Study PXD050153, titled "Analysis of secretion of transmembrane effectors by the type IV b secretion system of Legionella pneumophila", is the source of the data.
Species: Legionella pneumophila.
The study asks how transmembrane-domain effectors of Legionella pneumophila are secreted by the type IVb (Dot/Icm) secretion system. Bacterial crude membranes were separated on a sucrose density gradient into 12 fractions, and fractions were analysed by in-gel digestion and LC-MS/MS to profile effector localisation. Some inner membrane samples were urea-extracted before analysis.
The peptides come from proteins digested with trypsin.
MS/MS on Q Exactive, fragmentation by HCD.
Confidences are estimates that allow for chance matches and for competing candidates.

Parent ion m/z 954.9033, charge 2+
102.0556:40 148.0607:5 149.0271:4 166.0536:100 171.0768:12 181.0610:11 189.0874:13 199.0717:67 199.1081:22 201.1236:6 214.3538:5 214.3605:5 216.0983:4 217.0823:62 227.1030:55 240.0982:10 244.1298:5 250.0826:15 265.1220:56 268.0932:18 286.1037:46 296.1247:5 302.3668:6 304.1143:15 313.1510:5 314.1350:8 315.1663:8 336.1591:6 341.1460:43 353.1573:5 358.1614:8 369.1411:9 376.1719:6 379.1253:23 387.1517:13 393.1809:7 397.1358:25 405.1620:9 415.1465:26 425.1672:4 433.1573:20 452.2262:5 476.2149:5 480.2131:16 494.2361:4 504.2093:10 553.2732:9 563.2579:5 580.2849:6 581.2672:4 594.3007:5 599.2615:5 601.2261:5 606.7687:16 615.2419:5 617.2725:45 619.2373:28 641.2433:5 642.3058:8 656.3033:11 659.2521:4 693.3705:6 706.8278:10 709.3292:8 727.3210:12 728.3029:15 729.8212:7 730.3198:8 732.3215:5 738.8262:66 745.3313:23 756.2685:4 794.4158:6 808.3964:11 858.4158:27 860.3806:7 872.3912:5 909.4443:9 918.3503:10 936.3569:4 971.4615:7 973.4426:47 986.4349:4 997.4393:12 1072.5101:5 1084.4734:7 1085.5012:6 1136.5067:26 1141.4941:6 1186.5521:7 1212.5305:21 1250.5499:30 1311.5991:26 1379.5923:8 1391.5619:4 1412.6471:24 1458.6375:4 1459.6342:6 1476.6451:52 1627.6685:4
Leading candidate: ESSEPENYDIQHSGAVM(ox), 99%
PTMs: oxidation on M17; Chemical formula: C78H117N21O33S; Calculated monoisotopic mass: 1907.7843 Da; Matched intensity: 75%; Observed mass: 1907.792 Da; Cleavage: one end was not made by the enzyme
Annotated peaks: y1 (166.0536); y2 (265.1220); y3 (336.1591); y4 (393.1809); y5 (480.2131); y6 (617.2725); y7 (745.3313); y8 (858.4158); y9 (973.4426); y10 (1136.5067); y11 (1250.5499); y12 (1379.5923); y13 (1476.6451); y13^2 (738.8262); b2 (217.0823); b3 (304.1143); b4 (433.1573); b6 (659.2521); b8 (936.3569); y2-CH4SO (201.1236); y6-CH4SO (553.2732); y6-H2O (599.2615); y7-H2O (727.3210); y7-NH3 (728.3029); y8-CH4SO (794.4158); y9-CH4SO (909.4443); y10-CH4SO (1072.5101); y11-CH4SO (1186.5521); y13-CH4SO (1412.6471); y13-H2O (1458.6375); y13-CH4SO^2 (706.8278); y13-H2O^2 (729.8212); y13-NH3^2 (730.3198); b2-H2O (199.0717); b3-H2O (286.1037); b4-H2O (415.1465); b6-H2O (641.2433); b7-NH3 (756.2685); b8-H2O (918.3503); a1 (102.0556); a2 (189.0874); a4 (405.1620); internal-EP-CO (199.1081); internal-SGA (216.0983); internal-EP (227.1030); internal-SEP-H2O (296.1247); internal-SEP (314.1350); internal-SGAV (315.1663); internal-PEN (341.1460); internal-QHS (353.1573); internal-DIQH (494.2361); internal-PENY (504.2093); internal-PENYD (619.2373); internal-PENYDI (732.3215); y13-H2O M+1 (1459.6342)